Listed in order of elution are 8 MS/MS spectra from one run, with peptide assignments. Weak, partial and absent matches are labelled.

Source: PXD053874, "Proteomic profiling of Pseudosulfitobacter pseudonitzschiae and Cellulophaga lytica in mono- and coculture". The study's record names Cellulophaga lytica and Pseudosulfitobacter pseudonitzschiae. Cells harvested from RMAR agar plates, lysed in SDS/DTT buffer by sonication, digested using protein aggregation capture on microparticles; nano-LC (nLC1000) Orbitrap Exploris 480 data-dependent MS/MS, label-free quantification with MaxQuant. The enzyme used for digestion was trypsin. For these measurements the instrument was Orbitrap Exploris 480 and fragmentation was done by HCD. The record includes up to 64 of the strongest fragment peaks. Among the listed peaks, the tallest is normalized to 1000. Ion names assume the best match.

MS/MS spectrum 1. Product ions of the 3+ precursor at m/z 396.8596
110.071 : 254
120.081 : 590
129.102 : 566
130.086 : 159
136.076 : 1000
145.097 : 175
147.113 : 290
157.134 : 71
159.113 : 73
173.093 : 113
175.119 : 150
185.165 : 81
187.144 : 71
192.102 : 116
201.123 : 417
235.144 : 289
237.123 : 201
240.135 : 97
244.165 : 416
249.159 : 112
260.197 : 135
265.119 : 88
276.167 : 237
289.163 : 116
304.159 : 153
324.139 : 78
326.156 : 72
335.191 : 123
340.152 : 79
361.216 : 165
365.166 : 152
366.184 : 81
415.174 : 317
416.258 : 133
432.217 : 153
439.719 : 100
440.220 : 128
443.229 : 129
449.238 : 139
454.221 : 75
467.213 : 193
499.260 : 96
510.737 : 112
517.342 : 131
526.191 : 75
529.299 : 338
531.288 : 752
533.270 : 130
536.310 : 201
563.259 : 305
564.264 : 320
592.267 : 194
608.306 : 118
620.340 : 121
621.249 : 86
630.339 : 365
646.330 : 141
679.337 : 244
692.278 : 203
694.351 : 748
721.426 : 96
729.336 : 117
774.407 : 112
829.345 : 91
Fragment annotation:
H immonium 110.071
F immonium 120.081
y1 175.119
y2 304.159
y7++ 415.174
y5 621.249
y6 692.278
y7 829.345
Potential peptides:
- IFVHADSDER, 0.90
Molecular formula: C51H77N15O18
Calculated monoisotopic mass: 1187.5571 Da
Error: -0.1 ppm
Cleavages seen: 5 of 9
Protein: Uridine kinase (Celly_0243, F0RH40)
Taxon: Cellulophaga lytica
Measured neutral mass: 1187.557 Da

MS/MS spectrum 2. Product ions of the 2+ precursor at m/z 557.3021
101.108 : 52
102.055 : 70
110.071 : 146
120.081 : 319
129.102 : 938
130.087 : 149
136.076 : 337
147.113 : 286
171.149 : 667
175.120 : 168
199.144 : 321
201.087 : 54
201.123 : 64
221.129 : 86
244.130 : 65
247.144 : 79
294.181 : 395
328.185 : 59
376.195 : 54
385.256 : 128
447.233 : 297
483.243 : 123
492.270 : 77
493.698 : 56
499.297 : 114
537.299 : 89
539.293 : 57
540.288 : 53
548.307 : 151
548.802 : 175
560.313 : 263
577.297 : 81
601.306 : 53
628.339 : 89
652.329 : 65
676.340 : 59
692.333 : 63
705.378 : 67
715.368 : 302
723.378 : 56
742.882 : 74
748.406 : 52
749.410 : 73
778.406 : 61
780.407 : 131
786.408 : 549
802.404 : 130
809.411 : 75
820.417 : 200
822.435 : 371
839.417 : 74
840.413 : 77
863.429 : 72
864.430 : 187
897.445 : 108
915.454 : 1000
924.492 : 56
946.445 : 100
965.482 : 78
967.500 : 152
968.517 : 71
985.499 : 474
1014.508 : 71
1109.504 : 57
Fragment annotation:
a1 101.108
F immonium 120.081
y1-H2O 129.102
y1-NH3 130.087
Y immonium 136.076
y1 147.113
y2 294.181
y4 537.299
b5 577.297
y5 652.329
b7-H2O 802.404
b7 820.417
y7 822.435
y8 985.499
Potential peptides:
- KYGLDKDFK, 0.99
Molecular formula: C52H80N12O15
Calculated monoisotopic mass: 1112.5866 Da
Error: +2.7 ppm
Cleavages seen: 6 of 8
Protein: Xylose isomerase (xylA, F0RDG8)
Taxon: Cellulophaga lytica
Measured neutral mass: 1112.590 Da
Probably mixed in: VVEASENPIR, charge 2, m/z 557.30; its peaks: y1 175.120, b2 199.144, b3 328.185, y3 385.256, y4 499.297, y5 628.339, y7 786.408, y8 915.454

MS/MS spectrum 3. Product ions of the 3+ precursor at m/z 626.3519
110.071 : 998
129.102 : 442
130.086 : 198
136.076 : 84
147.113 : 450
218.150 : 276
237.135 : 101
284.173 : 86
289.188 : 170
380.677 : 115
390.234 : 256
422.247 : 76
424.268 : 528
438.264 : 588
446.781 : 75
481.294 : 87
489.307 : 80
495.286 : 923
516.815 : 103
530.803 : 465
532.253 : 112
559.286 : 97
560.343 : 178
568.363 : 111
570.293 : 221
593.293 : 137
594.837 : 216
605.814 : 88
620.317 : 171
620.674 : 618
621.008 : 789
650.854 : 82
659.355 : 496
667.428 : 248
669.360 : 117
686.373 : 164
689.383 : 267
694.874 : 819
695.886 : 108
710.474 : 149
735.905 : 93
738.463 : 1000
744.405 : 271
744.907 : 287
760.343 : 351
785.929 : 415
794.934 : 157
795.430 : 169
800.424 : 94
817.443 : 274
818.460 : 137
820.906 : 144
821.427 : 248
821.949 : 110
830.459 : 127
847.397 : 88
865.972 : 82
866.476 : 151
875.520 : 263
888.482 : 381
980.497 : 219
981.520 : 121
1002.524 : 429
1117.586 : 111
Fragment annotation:
H immonium 110.071
y1-H2O 129.102
y1-NH3 130.086
y1 147.113
y2 218.150
y3 289.188
y4 390.234
b8++ 438.264
y5 489.307
b9++ 495.286
b10++ 530.803
y6 560.343
b5 568.363
y11++ 570.293
b11++ 594.837
y12++ 605.814
precursor-NH3+++ 620.674
precursor-NH3+++ M+1 621.008
b12-NH3++ 650.854
b12++ 659.355
b6 667.428
b13-NH3++ 686.373
y7 689.383
b13++ 694.874
b14-NH3++ 735.905
b7 738.463
b14++ 744.405
b14++ M+1 744.907
b15-H2O++ 785.929
b15++ 794.934
b15++ M+1 795.430
y8-NH3 800.424
y8 817.443
y16++ 818.460
b16-NH3++ 821.949
b16++ 830.459
b17++ 865.972
b17++ M+1 866.476
b8 875.520
y9 888.482
y10 1002.524
Potential peptides:
- IQRGIVAHNAQEAVTAAK, 0.99
Molecular formula: C80H137N27O25
Calculated monoisotopic mass: 1876.0279 Da
Error: +3.2 ppm
Cleavages seen: 14 of 17
Protein: Succinate--CoA ligase [ADP-forming] subunit beta (sucC, F0RFX9)
Taxon: Cellulophaga lytica
Measured neutral mass: 1876.034 Da

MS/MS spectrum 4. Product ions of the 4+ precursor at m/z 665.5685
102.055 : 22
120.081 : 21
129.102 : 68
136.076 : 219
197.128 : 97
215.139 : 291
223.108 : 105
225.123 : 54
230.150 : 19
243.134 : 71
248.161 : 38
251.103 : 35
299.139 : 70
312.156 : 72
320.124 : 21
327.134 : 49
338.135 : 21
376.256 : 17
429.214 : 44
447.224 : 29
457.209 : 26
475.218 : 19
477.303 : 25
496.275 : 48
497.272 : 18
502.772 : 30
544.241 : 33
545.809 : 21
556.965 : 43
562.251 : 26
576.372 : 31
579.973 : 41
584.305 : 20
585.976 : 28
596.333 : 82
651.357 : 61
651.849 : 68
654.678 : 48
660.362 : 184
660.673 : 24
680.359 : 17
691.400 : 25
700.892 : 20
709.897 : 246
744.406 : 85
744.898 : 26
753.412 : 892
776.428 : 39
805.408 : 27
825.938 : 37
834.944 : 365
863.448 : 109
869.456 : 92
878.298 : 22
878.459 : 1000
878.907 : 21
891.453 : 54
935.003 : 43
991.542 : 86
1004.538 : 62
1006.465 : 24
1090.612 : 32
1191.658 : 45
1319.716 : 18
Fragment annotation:
E immonium 102.055
F immonium 120.081
y1-H2O 129.102
y9++ 496.275
y9 991.542
y19++ 1006.465
Potential peptides:
- FSISNVDGESEAASHHSPVHHSLSK, 0.60
Measured neutral mass: 2658.245 Da

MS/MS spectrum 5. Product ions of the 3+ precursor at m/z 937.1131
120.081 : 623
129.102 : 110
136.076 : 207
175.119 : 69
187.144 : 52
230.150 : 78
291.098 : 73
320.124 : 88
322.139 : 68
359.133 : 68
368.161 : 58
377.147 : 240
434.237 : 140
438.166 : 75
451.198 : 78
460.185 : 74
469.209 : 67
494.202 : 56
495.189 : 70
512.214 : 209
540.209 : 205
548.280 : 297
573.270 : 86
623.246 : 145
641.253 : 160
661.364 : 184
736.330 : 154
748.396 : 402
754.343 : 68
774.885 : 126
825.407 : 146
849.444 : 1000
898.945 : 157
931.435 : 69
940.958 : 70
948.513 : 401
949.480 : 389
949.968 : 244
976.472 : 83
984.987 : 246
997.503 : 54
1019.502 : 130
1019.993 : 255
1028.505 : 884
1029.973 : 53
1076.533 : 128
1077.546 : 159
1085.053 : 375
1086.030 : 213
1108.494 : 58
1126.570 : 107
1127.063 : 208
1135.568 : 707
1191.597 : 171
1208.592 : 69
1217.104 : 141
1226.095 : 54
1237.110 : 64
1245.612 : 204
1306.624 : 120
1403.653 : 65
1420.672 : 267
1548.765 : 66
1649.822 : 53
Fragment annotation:
F immonium 120.081
Y immonium 136.076
y1 175.119
internal-TK 230.150
b3 320.124
internal-GYT 322.139
b4-H2O 359.133
internal-FGY 368.161
b4 377.147
y4 434.237
internal-FGYT 469.209
a5 512.214
b5 540.209
y5 548.280
b6-H2O 623.246
b6 641.253
y6 661.364
b7-H2O 736.330
y7 748.396
b7 754.343
y14++ 774.885
y15++ 825.407
y8 849.444
y16++ 898.945
precursor-NH3+++ 931.435
y17-NH3++ 940.958
y9 948.513
y18-NH3++ 976.472
y18++ 984.987
y19-H2O++ 1019.502
y19-NH3++ 1019.993
y19++ 1028.505
y20-NH3++ 1076.533
y10 1077.546
y20++ 1085.053
y21-H2O++ 1126.570
y21-NH3++ 1127.063
y21++ 1135.568
y11 1191.597
y22-NH3++ 1208.592
y22++ 1217.104
y23++ 1245.612
y12 1306.624
y13-NH3 1403.653
y13 1420.672
y14 1548.765
y15 1649.822
Potential peptides:
- GDFGYTISATFTKNDNEVTSLNGTTR, 0.99
Molecular formula: C120H185N33O45
Calculated monoisotopic mass: 2808.3202 Da
Error: -1.0 ppm
Cleavages seen: 20 of 25
Protein: TonB-dependent receptor plug (Celly_2491, F0RI27)
Taxon: Cellulophaga lytica
Measured neutral mass: 2808.317 Da

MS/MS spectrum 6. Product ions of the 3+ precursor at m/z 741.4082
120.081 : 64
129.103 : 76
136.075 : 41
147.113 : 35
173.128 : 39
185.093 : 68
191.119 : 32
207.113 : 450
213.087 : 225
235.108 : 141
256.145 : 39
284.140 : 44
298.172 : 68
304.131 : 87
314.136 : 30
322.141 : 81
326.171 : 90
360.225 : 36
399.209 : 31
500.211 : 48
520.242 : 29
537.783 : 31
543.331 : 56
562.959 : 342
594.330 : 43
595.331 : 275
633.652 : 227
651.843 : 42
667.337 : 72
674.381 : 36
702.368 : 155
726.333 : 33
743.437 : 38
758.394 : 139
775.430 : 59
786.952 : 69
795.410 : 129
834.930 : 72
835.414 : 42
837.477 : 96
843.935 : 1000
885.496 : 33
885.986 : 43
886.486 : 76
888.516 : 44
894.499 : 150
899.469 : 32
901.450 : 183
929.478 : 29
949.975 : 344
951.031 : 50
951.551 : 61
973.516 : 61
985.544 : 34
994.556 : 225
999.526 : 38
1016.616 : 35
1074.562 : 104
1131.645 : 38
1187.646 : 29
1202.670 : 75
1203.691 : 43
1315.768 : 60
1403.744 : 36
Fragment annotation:
F immonium 120.081
y1-H2O 129.103
y1 147.113
a2 207.113
b2 235.108
b3-H2O 304.131
b3 322.141
y3 360.225
y6 674.381
y14++ 743.437
y7-NH3 758.394
y7 775.430
y15++ 786.952
y16++ 837.477
y17-H2O++ 885.496
y17-NH3++ 885.986
y17-NH3++ M+1 886.486
y8 888.516
y17++ 894.499
y18++ 951.031
y19-H2O++ 985.544
y19++ 994.556
y9 1016.616
b11-NH3 1074.562
y10 1131.645
y11 1202.670
y12 1315.768
Potential peptides:
- SFSLNTSAVLADKLTSQVNVK, 0.99
Molecular formula: C97H164N26O33
Calculated monoisotopic mass: 2221.1954 Da
Error: +3.3 ppm
Cleavages seen: 15 of 20
Protein: TonB-dependent receptor plug (Celly_2339, F0RGV4)
Taxon: Cellulophaga lytica
Measured neutral mass: 2221.203 Da

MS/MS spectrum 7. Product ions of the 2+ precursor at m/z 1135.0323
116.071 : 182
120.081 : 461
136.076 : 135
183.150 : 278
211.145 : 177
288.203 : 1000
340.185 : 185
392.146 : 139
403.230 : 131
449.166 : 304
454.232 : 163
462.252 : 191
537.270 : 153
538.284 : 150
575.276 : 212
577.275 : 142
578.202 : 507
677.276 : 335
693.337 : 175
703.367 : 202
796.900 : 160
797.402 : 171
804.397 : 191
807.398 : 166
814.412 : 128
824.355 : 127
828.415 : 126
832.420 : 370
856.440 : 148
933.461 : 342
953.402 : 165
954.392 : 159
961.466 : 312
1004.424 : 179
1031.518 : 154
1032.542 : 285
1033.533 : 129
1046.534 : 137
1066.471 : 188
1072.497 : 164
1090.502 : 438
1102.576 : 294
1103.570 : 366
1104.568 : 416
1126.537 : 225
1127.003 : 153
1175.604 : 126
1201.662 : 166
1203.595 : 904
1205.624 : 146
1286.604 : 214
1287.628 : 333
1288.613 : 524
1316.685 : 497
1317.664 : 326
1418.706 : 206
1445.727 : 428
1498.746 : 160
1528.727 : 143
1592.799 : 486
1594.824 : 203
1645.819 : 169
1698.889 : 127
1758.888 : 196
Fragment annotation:
F immonium 120.081
y2 288.203
internal-FDE 392.146
y3 403.230
b4 449.166
y5 575.276
b5 578.202
b6 677.276
y6 703.367
y13++ 796.900
y13++ M+1 797.402
y7-H2O 814.412
b7 824.355
y7 832.420
b8 953.402
y8 961.466
b9 1066.471
y9-H2O 1072.497
y9 1090.502
precursor-NH3++ 1126.537
y10 1203.595
y11 1316.685
y12 1445.727
y13 1592.799
Potential peptides:
- DAFDEVFEILEEEKGDDLR, 0.99
Molecular formula: C99H149N23O38
Calculated monoisotopic mass: 2268.0434 Da
Error: +2.9 ppm
Cleavages seen: 13 of 18
Protein: Hydrolase, TatD family (Celly_1824, F0RC13)
Taxon: Cellulophaga lytica
Measured neutral mass: 2268.050 Da
Probably mixed in: GLLGSQHYTDVDPIFPLENTVANLNIDMVGR, charge 3, m/z 1133.58; its peaks: y4 462.252, y5 577.275, b8 856.440, y10 1102.576, b12 1286.604

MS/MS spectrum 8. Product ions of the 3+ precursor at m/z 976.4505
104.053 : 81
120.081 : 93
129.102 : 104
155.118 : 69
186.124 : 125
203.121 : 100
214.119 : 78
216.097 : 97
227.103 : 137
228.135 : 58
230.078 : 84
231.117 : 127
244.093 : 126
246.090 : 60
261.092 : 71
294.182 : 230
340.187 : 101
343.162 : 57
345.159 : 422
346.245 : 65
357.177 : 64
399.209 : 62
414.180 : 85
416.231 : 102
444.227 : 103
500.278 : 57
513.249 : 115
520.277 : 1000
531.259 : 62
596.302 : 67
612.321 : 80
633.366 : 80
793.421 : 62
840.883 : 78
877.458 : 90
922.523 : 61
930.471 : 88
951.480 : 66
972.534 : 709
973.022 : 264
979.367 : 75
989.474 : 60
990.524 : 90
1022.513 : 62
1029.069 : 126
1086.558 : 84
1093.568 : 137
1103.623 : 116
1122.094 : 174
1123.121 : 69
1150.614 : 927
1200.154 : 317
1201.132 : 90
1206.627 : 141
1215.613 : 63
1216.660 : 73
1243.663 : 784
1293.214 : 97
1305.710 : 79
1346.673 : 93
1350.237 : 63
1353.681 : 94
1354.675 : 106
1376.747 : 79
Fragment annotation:
M immonium 104.053
F immonium 120.081
y1-H2O 129.102
b2 230.078
y2 294.182
internal-PEL 340.187
internal-NEV 343.162
internal-LNE 357.177
y4 520.277
y5 633.366
y8 972.534
b8 979.367
y10 1215.613
y11 1346.673
Potential peptides:
- NDNFEETEFLNEVMENPELIPEFK, 0.90
Molecular formula: C130H191N29O46S
Calculated monoisotopic mass: 2926.3219 Da
Error: +2.7 ppm
Cleavages seen: 8 of 23
Protein: 37kDa nucleoid-associated protein (Celly_0091, F0RFW6)
Taxon: Cellulophaga lytica
Measured neutral mass: 2926.330 Da
Probably mixed in: VMNVSVGGELPAAAEKAVLAAAEEFEKAK, charge 3, m/z 977.19; its peaks: b2 231.117, b3 345.159, y3 346.245, b4 444.227, b5 531.259, y8 951.480, y9 1022.513, y12 1305.710, y13 1376.747